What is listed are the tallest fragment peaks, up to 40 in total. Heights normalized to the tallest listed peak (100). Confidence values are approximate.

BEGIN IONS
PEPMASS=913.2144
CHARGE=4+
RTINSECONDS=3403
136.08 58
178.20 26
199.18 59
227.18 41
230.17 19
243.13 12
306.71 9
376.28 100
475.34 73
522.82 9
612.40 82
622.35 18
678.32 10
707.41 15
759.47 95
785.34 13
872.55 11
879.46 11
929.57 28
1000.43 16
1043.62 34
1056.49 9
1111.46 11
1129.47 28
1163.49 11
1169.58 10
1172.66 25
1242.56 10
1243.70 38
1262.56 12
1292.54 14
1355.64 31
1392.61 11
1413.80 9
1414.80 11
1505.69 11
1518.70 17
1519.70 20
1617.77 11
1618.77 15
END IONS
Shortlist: {"ILESQSSSSHLADYVLYNNDGLAENGIFHVK[TMT6plex]": "almost certain"}
Calculated mass: 3648.8263 Da | Matched intensity: 83% | Cleavages seen: 16 of 30 | From protein: Alpha-mannosidase 2 (Man2a1, P27046) | Species: Mus musculus
Fragment ions:
136.08 immonium Y
199.18 a2
227.18 b2
230.17 intact tag
243.13 LE internal
306.71 y3^2+
376.28 y1
475.34 y2
612.40 y3
622.35 y9^2+
678.32 b13^2+
707.41 y11^2+
759.47 y4
872.55 y5
929.57 y6
1043.62 y7
1056.49 b10
1169.58 b11
1172.66 y8
1243.70 y9
1355.64 b13
1413.80 y11
1414.80 y11 13C
1518.70 b14
1519.70 b14 13C
1617.77 b15
1618.77 b15 13C

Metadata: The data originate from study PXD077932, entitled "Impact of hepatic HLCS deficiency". Source organism: Mus musculus. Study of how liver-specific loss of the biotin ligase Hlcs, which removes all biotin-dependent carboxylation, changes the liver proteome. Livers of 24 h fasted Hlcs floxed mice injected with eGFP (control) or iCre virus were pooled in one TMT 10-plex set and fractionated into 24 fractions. Conditions of this sample: run type: fraction series; material: liver; genotype: Hlcs floxed; time: 24 h fasted; tmt mix: eGFP-injected control and iCre-injected Hlcs liver knockout; fraction: 2. Cleavage enzyme: trypsin. The peptide ions were fragmented by HCD; the mass spectrometer was Orbitrap Fusion Lumos.